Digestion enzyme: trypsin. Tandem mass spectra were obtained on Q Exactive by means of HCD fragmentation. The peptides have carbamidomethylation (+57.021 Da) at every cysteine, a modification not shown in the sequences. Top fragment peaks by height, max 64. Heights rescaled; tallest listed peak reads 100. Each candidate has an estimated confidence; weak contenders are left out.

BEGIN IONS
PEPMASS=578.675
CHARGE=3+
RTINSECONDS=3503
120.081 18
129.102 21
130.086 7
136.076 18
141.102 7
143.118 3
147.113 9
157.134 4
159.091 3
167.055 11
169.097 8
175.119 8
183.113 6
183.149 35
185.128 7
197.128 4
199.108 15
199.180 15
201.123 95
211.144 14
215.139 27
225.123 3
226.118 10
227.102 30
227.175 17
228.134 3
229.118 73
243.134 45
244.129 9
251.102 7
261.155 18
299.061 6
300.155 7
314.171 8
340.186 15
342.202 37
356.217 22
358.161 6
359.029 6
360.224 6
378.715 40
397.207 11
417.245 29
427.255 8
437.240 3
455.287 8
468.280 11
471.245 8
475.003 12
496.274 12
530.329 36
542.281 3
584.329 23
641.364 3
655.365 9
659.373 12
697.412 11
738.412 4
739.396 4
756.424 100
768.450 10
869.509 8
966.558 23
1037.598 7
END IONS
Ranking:
- DLLIEIAPIPEIGVNK - low, 50%
- DLLIEIAPLPEIGVNK - low, 50%
Neutral mass: 1733.003 Da
Ions assigned, taking the likeliest candidate: y1-H2O = 129.102, y1-NH3 = 130.086, internal AP-CO = 141.102, y1 = 147.113, internal IA-CO = 157.134, internal AP = 169.097, internal PI-CO = 183.149, internal IA = 185.128, internal PE-CO = 199.108, internal LL-CO = 199.180, a2 = 201.123, internal PI = 211.144, internal IE-CO = 215.139, internal IE-H2O = 225.123, internal PE = 227.102, internal LL = 227.175, b2 = 229.118, internal IE = 243.134, y2-NH3 = 244.129, y2 = 261.155, internal EIG = 300.155, internal EIA = 314.171, internal IPE = 340.186, b3 = 342.202, internal LIE = 356.217, y3 = 360.224, y7²⁺ = 378.715, internal PEIG = 397.207, y4 = 417.245, internal IEIA = 427.255, internal PIPE = 437.240, b4 = 455.287, internal PEIGV = 496.274, y5 = 530.329, b5 = 584.329, y6-H2O = 641.364, y6 = 659.373, b6 = 697.412, y7-H2O = 738.412, y7-NH3 = 739.396, y7 = 756.424, b7 = 768.450, y8 = 869.509, y9 = 966.558, y10 = 1037.598